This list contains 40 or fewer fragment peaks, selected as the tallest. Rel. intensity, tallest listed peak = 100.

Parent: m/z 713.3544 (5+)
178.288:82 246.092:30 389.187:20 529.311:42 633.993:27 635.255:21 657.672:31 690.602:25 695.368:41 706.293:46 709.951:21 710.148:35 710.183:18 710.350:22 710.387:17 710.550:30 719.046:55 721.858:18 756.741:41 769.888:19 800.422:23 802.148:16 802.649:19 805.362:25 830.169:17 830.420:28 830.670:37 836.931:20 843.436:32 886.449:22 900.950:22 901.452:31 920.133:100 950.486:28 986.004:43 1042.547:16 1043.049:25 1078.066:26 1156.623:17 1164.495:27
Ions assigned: b2 (246.09), y4 (529.31), y15^3 (633.99), b5 (635.26), y16^3 (657.67), y17^3 (695.37), b6 (706.29), precursor-NH3^5 (709.95), precursor-NH3^5+i (710.15), precursor-NH3^5+2i (710.35), precursor-NH3^5+3i (710.55), y18^3 (719.05), y11^2 (721.86), y19^3 (756.74), y20^3 (800.42), b7 (805.36), y21^3 (843.44), y22^3 (886.45), y14^2 (900.95), y14^2+i (901.45), y23^3 (920.13), y15^2 (950.49), y16^2 (986.00), y17^2 (1042.55), y17^2+i (1043.05), y18^2 (1078.07), b10 (1164.50)
Putative peptide: MNLEM[+15.9949]AVTEEMLAIAVETKPHFC[+57.0215]C[+57.0215]LVPEKR
Probability: 85%
Other candidates: M[+15.9949]NLEMAVTEEMLAIAVETKPHFC[+57.0215]C[+57.0215]LVPEKR (15%)
Molecular formula: C153H252N40O47S5
Calculated mass: 3561.7162 Da
Mass error: +5.4 ppm
Intensity explained: 72%
Backbone bonds with an ion: 15 of 29
From protein: Pyridoxine 5'-phosphate synthase (pdxJ, P0A795)
Residues: 69-98
Taxon: Escherichia coli
Observed mass: 3561.736 Da
Stretches of unproven order: M1-N2, L3-M5, E17-K19, P20-V26, P27-R30

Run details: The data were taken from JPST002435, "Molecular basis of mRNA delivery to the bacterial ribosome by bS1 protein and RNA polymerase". Source species: Escherichia coli. Recorded for this sample: fraction: peptide SEC fraction 5. Proteins were cut into peptides with trypsin. Fragment spectra were generated by HCD and measured on Orbitrap Fusion Lumos.